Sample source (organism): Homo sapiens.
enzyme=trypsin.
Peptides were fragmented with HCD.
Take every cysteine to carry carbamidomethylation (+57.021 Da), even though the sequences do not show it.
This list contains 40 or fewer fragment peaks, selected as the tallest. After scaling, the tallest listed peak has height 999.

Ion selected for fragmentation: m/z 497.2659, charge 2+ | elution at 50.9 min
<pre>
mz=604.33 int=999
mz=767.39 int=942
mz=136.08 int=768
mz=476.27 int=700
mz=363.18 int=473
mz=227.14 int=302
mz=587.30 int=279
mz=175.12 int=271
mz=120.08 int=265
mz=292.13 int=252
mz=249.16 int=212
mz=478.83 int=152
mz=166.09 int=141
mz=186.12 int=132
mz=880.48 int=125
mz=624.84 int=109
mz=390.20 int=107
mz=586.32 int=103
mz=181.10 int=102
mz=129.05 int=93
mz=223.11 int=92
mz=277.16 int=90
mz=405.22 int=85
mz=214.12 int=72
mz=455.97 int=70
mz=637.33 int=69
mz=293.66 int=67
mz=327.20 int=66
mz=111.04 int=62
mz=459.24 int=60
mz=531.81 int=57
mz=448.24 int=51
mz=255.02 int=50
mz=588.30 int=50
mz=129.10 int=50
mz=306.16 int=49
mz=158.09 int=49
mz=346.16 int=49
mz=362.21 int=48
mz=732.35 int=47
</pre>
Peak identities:
y1: 175.12
y2: 306.16
y3: 363.18
y4: 476.27
y5: 604.33
y6: 767.39
y7: 880.48
b2: 227.14
b3: 390.20
y1-NH3: 158.09
y3-NH3: 346.16
y4-NH3: 459.24
y5-NH3: 587.30
a3: 362.21
int LY-CO: 249.16
int LY: 277.16
int YQ: 292.13
int LYQ: 405.22
immonium Y: 136.08
Shortlist: {"(ac)-ALYQLGMR": "99%"}
Molecular formula: C44H72N12O12S
Monoisotopic mass: 992.5113 Da
Intensity explained: 76%
Order taken from the database: none